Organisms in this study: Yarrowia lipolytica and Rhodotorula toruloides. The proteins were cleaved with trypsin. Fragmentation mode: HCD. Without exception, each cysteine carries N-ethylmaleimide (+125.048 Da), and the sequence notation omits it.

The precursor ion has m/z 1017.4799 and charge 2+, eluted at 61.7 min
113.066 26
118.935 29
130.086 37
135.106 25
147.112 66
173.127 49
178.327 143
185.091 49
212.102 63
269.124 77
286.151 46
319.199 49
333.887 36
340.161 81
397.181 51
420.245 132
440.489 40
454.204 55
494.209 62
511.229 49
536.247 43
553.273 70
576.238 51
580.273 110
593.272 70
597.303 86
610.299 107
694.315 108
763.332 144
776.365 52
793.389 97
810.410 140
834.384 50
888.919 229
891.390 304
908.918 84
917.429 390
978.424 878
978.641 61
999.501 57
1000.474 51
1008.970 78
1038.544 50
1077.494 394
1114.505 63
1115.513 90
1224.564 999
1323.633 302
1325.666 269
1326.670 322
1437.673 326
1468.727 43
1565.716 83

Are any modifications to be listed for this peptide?
No reportable modification.

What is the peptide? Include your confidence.
1) SLGPNQNVFVSGACDTTAK: 99%

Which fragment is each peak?
130.086 → y1-NH3
147.112 → y1
173.127 → a2
212.102 → internal-PN
269.124 → internal-GPN
319.199 → y3
340.161 → internal-PNQ
420.245 → y4
454.204 → internal-PNQN
553.273 → internal-PNQNV
580.273 → b6-NH3
597.303 → b6
694.315 → b7-NH3
763.332 → y6
793.389 → b8-NH3
810.410 → b8
888.919 → y16++
891.390 → y8
908.918 → y17-NH3++
917.429 → y17++
978.424 → y9
1008.970 → precursor-NH3++
1038.544 → b10-H2O
1077.494 → y10
1224.564 → y11
1323.633 → y12
1437.673 → y13

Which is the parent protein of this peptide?
Heterotrimeric G-protein beta subunit (G-beta, Gpb) (AAT19DRAFT_14242, A0A2T0AB34, Rhodotorula toruloides), residues 200 to 218 (other genes whose proteins hold it: 1).